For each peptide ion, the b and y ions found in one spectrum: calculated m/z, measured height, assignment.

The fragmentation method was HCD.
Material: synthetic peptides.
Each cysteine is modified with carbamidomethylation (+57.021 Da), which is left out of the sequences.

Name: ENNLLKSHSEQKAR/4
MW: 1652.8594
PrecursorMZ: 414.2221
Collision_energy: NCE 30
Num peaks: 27
175.119 17 y1
240.133 3 y6^3
244.093 16 b2
246.156 35 y2
251.658 11 y4^2
285.819 3 y7^3
314.830 17 y8^3
357.528 7 y9^3
359.696 32 y6^2
374.251 22 y3
395.223 9 y10^3
428.225 39 y7^2
432.918 6 y11^3
470.932 22 y12^3
471.741 100 y8^2
493.923 6 b13^3
502.310 13 y4
508.946 7 y13^3
535.789 36 y9^2
584.304 7 b5
592.331 18 y10^2
631.352 18 y5
648.873 7 y11^2
705.894 5 y12^2
718.384 45 y6
855.443 9 y7
942.475 14 y8

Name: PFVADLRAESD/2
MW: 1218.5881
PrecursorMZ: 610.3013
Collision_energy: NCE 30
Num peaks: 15
134.045 8 y1
221.077 10 y2
245.128 91 b2
344.197 29 b3
415.234 4 b4
500.267 9 b9^2
530.261 9 b5
543.783 3 b10^2
577.258 4 y5
690.342 47 y6
805.369 26 y7
876.406 76 y8
975.474 100 y9
999.526 5 b9
1122.543 35 y10

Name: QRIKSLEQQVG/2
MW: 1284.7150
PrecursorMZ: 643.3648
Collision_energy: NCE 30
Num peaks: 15
175.108 10 y2
285.167 22 b2
303.166 18 y3
398.251 12 b3
428.256 4 b7^2
431.225 4 y4
492.285 25 b8^2
526.346 25 b4
556.315 100 b9^2
605.849 77 b10^2
613.378 5 b5
726.462 16 b6
855.505 34 b7
983.563 34 b8
1111.622 4 b9

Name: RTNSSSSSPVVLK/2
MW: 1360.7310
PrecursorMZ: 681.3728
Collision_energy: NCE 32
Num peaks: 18
147.113 38 y1
260.197 54 y2
359.265 23 y3
404.183 5 b8^2
452.710 34 b9^2
502.244 20 b10^2
546.263 2 b5
551.778 11 b11^2
555.386 9 y5
608.320 2 b12^2
633.295 3 b6
642.419 1 y6
720.327 5 b7
807.359 48 b8
1003.480 100 b10
1102.549 93 b11
1205.637 1 y12
1215.633 39 b12

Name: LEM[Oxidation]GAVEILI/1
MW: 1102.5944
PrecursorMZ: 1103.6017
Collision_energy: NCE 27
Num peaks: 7
243.134 7 b2
390.169 14 b3
518.228 58 b5
617.296 73 b6
746.339 100 b7
859.423 100 b8
972.507 35 b9

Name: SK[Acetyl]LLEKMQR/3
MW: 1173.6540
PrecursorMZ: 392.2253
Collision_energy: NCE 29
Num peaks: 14
175.119 27 y1
258.145 67 b2
281.660 18 y4^2
303.178 23 y2
346.181 19 y5^2
371.229 30 b3
402.723 64 y6^2
434.218 62 y3
459.265 98 y7^2
484.313 4 b4
544.318 28 y8^2
562.313 66 y4
691.356 100 y5
804.440 47 y6

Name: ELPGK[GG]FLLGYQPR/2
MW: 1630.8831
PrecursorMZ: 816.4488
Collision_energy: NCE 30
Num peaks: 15
243.134 2 b2
272.172 7 y2
400.230 4 y3
563.294 3 y4
618.348 3 y9^2
620.315 21 y5
646.859 2 y10^2
695.385 100 y11^2
733.399 14 y6
751.928 2 y12^2
846.483 12 y7
993.552 20 y8
1235.690 2 y9
1292.711 4 y10
1389.764 6 y11

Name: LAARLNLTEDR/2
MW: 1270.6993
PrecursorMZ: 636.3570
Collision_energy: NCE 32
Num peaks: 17
175.119 100 y1
185.128 19 b2
256.166 5 b3
290.146 59 y2
412.267 10 b4
508.778 4 y8^2
520.236 12 y4
544.296 3 y9^2
579.815 4 y10^2
633.320 7 y5
639.394 10 b6
747.363 26 y6
752.478 5 b7
853.525 9 b8
860.447 35 y7
982.568 49 b9
1097.595 80 b10

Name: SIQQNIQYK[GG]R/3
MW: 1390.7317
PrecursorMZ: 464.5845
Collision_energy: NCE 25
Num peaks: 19
175.119 14 y1
201.123 37 b2
290.664 4 y3^2
329.182 11 b3
354.693 6 y4^2
411.235 7 y5^2
417.257 21 y2
457.241 6 b4
468.257 7 y6^2
532.286 9 y7^2
571.283 33 b5
580.320 99 y3
596.315 45 y8^2
652.857 2 y9^2
684.367 9 b6
708.379 100 y4
821.463 12 y5
935.506 21 y6
1063.564 1 y7

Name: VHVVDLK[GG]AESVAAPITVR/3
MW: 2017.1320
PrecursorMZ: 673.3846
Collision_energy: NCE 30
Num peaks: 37
175.119 7 y1
237.135 67 b2
274.187 1 y2
293.190 12 y5^2
328.708 2 y6^2
336.203 35 b3
375.235 6 y3
435.271 11 b4
453.264 4 b7^2
488.319 3 y4
488.782 2 b8^2
550.298 17 b5
553.304 4 b9^2
557.317 1 y11^2
585.372 70 y5
596.820 6 b10^2
646.354 3 b11^2
656.409 48 y6
663.382 29 b6
678.386 4 y12^2
681.872 2 b12^2
717.391 1 b13^2
727.446 100 y7
734.928 1 y13^2
792.441 2 y14^2
826.515 23 y8
841.975 2 y15^2
891.510 2 y16^2
905.520 7 b7
913.547 39 y9
976.557 4 b8
1042.589 19 y10
1105.600 3 b9
1113.626 19 y11
1192.632 2 b10
1355.764 1 y12
1433.775 1 b13

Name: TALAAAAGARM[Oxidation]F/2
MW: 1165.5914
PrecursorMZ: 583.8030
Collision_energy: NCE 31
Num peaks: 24
166.086 1 y1
173.092 93 b2
286.176 88 b3
313.122 6 y2
334.663 2 y6^2
357.213 37 b4
370.181 3 y7^2
405.700 3 y8^2
428.250 25 b5
441.219 1 y9^2
469.223 9 y3
497.761 3 y10^2
499.287 17 b6
533.279 31 y11^2
540.260 13 y4
570.325 4 b7
597.281 88 y5
627.346 2 b8
668.318 86 y6
739.356 98 y7
810.393 100 y8
854.484 5 b10
881.430 78 y9
994.514 18 y10